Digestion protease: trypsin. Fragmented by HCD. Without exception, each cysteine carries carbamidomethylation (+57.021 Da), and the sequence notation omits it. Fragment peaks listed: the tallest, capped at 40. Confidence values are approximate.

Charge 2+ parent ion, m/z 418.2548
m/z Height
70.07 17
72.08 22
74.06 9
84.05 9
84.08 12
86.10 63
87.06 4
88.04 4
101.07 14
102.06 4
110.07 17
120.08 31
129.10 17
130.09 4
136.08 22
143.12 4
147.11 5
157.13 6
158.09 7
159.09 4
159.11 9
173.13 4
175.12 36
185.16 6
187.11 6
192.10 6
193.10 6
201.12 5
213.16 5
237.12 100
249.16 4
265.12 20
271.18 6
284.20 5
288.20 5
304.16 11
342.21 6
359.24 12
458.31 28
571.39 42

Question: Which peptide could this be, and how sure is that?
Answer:
  TYIVALR [99%]

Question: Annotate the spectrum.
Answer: 72.08: V immonium, 74.06: a1, 86.10: L/I immonium, 136.08: Y immonium, 158.09: y1-NH3, 175.12: y1, 185.16: internal IV-CO, 213.16: internal IV, 237.12: a2, 265.12: b2, 271.18: y2-NH3, 284.20: internal IVA, 288.20: y2, 342.21: y3-NH3, 359.24: y3, 458.31: y4, 571.39: y5

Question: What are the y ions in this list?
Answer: y1, y2, y3, y4 and y5.

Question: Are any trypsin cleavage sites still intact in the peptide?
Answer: It has none.

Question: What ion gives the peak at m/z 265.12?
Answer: m/z 265.12 = b2; the first 2 residues (TY), charge 1+.